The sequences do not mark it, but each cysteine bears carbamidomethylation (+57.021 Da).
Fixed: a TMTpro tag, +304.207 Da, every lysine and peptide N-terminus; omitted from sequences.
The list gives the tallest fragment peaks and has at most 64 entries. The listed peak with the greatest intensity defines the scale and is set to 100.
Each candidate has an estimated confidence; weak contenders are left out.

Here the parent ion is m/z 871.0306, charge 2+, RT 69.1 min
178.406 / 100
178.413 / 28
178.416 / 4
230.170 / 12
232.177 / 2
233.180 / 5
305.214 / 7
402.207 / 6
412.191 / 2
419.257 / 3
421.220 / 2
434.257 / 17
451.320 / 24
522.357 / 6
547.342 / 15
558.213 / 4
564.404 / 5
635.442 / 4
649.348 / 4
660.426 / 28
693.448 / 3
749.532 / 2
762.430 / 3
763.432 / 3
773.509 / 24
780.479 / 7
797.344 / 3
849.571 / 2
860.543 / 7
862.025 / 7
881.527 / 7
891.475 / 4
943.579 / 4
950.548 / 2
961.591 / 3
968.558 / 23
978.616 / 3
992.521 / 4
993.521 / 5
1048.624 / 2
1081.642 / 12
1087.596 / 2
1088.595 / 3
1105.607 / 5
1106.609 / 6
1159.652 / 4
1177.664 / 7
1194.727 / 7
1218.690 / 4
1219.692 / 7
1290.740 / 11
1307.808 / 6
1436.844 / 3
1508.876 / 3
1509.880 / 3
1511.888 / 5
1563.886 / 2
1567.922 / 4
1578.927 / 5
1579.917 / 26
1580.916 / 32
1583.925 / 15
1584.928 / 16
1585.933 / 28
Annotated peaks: 305.214 (whole tag), 434.257 (b1), 451.320 (y1), 547.342 (b2), 564.404 (y2), 660.426 (b3), 693.448 (y3), 773.509 (b4), 780.479 (y4), 860.543 (b5), 862.025 (p-H2O^2), 881.527 (y5), 943.579 (b6-H2O), 950.548 (y6-H2O), 961.591 (b6), 968.558 (y6), 1048.624 (b7), 1081.642 (y7), 1159.652 (b8-H2O), 1177.664 (b8), 1194.727 (y8), 1290.740 (b9), 1307.808 (y9)
Candidates, best first:
#1 ELLISTSELK	near certain, 99%
Elemental formula: C66[13C]14H139N13[15N]4O24 | Precursor error: -3.6 ppm | Matched intensity: 38% | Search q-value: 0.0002 | Protein's organism: Homo sapiens | Precursor neutral mass: 1740.047 Da | Residues whose order the peaks leave open: none

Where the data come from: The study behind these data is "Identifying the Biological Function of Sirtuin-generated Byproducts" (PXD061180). Sample source (organism): Homo sapiens. Experimental condition: strain: HCT116; material: cell lysate; extract: soluble fraction after 48-58 °C heat gradient; multiplexed treatments: water control, O-acetyl-ADP-ribose, ADP-ribose, nicotinamide, NAD, AMP (1 mM each). Proteins were subjected to digestion with trypsin. Instrument: Orbitrap Fusion Lumos; fragmentation: HCD.